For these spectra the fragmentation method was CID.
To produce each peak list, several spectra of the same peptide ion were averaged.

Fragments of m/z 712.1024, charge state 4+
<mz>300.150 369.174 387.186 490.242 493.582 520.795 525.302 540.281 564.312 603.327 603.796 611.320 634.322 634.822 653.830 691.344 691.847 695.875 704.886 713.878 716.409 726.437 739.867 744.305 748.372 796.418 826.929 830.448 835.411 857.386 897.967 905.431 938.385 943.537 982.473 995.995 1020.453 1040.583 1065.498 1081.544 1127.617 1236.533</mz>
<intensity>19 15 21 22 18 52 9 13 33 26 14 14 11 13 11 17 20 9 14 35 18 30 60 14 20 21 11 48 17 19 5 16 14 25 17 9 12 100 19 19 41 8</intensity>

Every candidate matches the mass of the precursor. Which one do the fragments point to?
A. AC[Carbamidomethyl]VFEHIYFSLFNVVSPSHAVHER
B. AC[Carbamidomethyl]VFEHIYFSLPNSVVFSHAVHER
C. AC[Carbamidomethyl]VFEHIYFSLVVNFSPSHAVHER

Pick B, AC[Carbamidomethyl]VFEHIYFSLPNSVVFSHAVHER. Count the b and y ions that match: 10 for A, 14 for B and 10 for C.

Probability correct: 99%
Marked peaks: 739.867 y13(2+), 796.418 y14(2+), 691.847 y12(2+) M+1, 748.372 y6, 857.386 b7, 1081.544 y9, 493.582 y13(3+), 691.344 y12(2+), 982.473 y8, 835.411 y7, 744.305 b6, 611.320 y5, 540.281 y4, 634.822 y11(2+) M+1, 1020.453 b8, 634.322 y11(2+), 1236.533 b10-H2O